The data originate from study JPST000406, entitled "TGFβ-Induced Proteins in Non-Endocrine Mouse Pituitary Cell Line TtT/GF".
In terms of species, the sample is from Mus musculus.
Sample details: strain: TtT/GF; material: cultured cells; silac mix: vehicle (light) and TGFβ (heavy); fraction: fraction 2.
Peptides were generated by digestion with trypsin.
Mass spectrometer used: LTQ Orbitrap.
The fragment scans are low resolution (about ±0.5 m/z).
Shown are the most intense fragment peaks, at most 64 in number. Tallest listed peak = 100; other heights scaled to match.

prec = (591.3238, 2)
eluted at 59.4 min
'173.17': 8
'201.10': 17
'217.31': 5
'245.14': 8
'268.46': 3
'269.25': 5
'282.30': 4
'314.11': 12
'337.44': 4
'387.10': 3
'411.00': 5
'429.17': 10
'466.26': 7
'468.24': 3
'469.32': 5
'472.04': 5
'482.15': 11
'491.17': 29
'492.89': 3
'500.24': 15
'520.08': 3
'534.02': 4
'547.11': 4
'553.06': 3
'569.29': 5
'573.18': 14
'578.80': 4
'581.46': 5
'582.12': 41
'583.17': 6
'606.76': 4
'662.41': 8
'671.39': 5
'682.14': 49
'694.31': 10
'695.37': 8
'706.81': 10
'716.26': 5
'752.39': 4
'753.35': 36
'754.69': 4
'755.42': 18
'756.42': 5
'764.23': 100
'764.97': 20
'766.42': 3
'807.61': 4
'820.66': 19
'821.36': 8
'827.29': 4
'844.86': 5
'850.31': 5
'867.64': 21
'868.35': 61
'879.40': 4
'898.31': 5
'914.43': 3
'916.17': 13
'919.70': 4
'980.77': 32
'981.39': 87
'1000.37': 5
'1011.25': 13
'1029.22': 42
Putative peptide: SLLDASEEAIK(+6.02) (0.99)
Mods: a heavy SILAC label on K11
Monoisotopic mass: 1180.6283 Da
Intensity explained: 47%
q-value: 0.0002
Stretches of unproven order: S1-L2, S6-E7, E8-K11
Ions assigned:
981.39 → y9
868.35 → y8
682.14 → y6
582.12 → p-H2O++
753.35 → y7
491.17 → y9++
201.10 → b2
500.24 → b5
314.11 → b3
482.15 → b5-H2O
429.17 → b4
173.17 → a2
466.26 → y4
569.29 → b6-H2O
850.31 → y8-H2O
716.26 → b7
898.31 → b9-H2O
827.29 → b8-H2O